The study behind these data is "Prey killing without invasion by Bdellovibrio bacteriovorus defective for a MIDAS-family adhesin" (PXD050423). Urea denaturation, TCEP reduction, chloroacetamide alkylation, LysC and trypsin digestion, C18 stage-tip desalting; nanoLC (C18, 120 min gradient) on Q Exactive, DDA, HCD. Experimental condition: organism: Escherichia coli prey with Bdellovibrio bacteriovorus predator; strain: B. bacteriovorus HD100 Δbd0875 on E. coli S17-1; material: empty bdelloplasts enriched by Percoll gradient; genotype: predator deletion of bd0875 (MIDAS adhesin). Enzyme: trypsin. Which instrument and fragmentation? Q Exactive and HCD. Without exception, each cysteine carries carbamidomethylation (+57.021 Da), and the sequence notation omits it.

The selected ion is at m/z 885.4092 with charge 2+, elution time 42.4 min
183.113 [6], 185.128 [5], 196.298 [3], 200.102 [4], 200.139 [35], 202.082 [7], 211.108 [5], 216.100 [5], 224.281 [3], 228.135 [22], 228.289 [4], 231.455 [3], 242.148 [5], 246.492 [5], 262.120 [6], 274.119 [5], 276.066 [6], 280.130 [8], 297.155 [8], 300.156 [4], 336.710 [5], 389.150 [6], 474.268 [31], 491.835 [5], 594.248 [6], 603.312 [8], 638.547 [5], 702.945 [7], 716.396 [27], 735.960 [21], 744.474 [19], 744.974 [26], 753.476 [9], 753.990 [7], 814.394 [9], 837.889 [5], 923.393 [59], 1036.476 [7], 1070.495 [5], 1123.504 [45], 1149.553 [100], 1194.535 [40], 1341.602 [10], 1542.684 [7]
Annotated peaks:
y8: 923.393
y9: 1036.476
y10: 1123.504
y11: 1194.535
y12: 1341.602
y14: 1542.684
b2: 228.135
b2-NH3: 211.108
b3-H2O: 297.155
a2: 200.139
Possible peptides:
- NLSNFASLGSECTVDR: 90%
Formula: C72H116N22O28S
Matched intensity: 38%
Bonds covered: 6 of 15
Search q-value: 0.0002
Order taken from the database: N1-L2, S3-N4, G9-R16